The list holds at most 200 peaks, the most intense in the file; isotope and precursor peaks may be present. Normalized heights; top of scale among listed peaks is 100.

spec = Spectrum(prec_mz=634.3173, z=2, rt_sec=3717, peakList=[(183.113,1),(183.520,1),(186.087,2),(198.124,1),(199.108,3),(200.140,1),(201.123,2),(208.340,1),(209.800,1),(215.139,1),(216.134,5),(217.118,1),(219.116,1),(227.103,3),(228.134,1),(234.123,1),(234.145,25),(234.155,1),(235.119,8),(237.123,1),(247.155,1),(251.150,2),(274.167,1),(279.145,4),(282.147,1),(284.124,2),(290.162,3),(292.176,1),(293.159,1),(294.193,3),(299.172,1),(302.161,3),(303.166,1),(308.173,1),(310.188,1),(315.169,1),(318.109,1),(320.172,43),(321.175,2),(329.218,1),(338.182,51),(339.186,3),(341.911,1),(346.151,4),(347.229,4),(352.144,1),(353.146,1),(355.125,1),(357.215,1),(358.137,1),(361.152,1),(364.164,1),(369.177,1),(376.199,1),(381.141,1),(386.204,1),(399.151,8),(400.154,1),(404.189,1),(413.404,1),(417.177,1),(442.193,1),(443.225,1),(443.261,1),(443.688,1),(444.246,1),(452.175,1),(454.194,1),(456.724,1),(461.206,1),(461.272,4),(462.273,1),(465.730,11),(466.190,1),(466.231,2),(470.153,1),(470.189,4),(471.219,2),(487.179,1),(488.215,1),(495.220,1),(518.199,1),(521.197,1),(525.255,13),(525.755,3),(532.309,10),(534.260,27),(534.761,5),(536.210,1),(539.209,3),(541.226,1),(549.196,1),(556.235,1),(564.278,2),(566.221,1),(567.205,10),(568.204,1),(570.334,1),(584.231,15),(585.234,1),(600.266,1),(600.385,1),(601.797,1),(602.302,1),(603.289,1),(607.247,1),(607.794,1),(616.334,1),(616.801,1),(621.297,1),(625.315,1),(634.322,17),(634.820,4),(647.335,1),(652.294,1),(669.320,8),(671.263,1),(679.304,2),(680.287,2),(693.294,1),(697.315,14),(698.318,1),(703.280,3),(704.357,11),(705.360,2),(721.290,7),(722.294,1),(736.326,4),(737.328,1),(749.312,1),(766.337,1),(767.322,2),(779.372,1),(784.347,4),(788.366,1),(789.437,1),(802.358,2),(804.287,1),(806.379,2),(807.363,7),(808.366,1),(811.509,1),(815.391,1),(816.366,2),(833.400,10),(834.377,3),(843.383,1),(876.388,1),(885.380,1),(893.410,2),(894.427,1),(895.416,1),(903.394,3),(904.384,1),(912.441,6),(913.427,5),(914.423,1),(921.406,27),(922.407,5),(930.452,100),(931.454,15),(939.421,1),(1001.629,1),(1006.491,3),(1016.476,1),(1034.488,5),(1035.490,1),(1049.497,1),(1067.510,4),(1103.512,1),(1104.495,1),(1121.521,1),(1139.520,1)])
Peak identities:
- y2+ +SK, 234.15
- y3+ +I, 347.23
- y4+ +N, 461.27
- y5+ +A, 532.31
- y6+ +D, 647.34
- y7+ +G, 704.36
- y8+ +E, 833.40
- y9+ +P, 930.45
- y9++, 465.73
- y10+ +H, 1067.51
- y10++, 534.26
- b2+ +SI, 201.12
- b3+ +H, 338.18
- b5+ +PE, 564.28
- b6+ +G, 621.30
- b7+ +D, 736.33
- b8+ +A, 807.36
- b8++, 404.19
- b9+ +N, 921.41
- b9++, 461.21
- b10+ +I, 1034.49
- b11+ +S, 1121.52
- y2-H2O+, 216.13
- y2-NH3+, 217.12
- y3-H2O+, 329.22
- y4-H2O+, 443.26
- y4-NH3+, 444.25
- y6-H2O++, 315.17
- y8-H2O+, 815.39
- y9-H2O+, 912.44
- y9-NH3+, 913.43
- y9-H2O++, 456.72
- y10-H2O+, 1049.50
- y10-H2O++, 525.26
- b2-H2O+, 183.11
- b3-H2O+, 320.17
- b6-H2O+, 603.29
- b9-H2O+, 903.39
- b9-NH3+, 904.38
- b10-H2O+, 1016.48
- b11-H2O+, 1103.51
- b11-NH3+, 1104.50
- a3+, 310.19
- a8+, 779.37
- a9+, 893.41
- a10+, 1006.49
- p-H2O++, 625.32
- p++, 634.32
- internal-AN, 186.09
- internal-PE-CO, 199.11
- internal-NI-CO, 200.14
- internal-PE, 227.10
- internal-NI, 228.13
- internal-HP, 235.12
- internal-IH, 251.15
- internal-PEG, 284.12
- internal-ANI, 299.17
- internal-HPE-H2O, 346.15
- internal-GDAN, 358.14
- internal-HPE, 364.16
- internal-ANIS, 386.20
- internal-PEGD, 399.15
- internal-PEGDA, 470.19
- internal-PEGDAN, 584.23
- b3-H2O+ M+1, 321.18
- b3+ M+1, 339.19
- internal-PEGD M+1, 400.15
- y4+ M+1, 462.27
- y9++ M+1, 466.23
- y10-H2O++ M+1, 525.76
- y10++ M+1, 534.76
- internal-PEGDAN M+1, 585.23
- p++ M+1, 634.82
- y7+ M+1, 705.36
- b7+ M+1, 737.33
- b8+ M+1, 808.37
- y9-NH3+ M+1, 914.42
- b9+ M+1, 922.41
- y9+ M+1, 931.45
- b10+ M+1, 1035.49
Plausible peptides:
  SIHPEGDANISK 99%
PTMs: none; Calculated mass: 1266.6204 Da; Intensity explained: 79%; Bond coverage: 10 of 11; From protein: Sulfide-quinone reductase, putative (CT0117, Q8KG51); Protein positions: 80-91; Residues the ladder does not order: S1-I2

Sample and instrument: Origin (species): Chlorobaculum tepidum TLS. Sample details: material: whole cell lysate; time: 20 hours post incubation. Digestion: trypsin. Dissociation method: HCD.